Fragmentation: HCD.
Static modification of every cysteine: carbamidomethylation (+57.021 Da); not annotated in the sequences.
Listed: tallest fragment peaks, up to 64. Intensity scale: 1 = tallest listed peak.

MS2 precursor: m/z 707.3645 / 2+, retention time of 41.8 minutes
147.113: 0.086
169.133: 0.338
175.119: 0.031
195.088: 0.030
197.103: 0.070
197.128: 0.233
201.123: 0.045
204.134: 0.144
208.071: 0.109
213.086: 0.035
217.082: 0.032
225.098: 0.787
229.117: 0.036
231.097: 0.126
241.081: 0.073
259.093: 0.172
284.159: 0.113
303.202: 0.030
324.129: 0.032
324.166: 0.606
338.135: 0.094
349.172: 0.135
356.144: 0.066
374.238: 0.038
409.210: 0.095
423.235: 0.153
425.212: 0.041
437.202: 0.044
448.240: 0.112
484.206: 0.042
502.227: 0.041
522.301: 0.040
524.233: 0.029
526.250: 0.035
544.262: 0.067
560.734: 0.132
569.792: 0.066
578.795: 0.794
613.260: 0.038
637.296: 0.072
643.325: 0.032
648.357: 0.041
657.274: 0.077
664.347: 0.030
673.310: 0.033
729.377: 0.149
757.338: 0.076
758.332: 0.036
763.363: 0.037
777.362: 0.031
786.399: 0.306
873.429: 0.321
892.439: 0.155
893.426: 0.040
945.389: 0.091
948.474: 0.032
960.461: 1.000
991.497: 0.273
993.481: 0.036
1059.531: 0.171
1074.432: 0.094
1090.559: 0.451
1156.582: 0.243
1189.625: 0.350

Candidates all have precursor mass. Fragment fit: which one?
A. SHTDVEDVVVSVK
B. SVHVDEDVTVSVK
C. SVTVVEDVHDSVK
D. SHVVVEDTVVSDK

The peptide is SHVVVEDTVVSDK (D). Per candidate, the matched b and y ions number 3 for A, 5 for B, 2 for C and 11 for D.

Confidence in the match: 0.99
Peak identities: [(147.113, "y1"), (197.103, "a2"), (225.098, "b2"), (324.166, "b3"), (349.172, "y3"), (423.235, "b4"), (425.212, "b8-H2O^2"), (448.240, "y4"), (522.301, "b5"), (648.357, "y6"), (948.474, "b9-H2O"), (991.497, "y9"), (1090.559, "y10"), (1189.625, "y11")]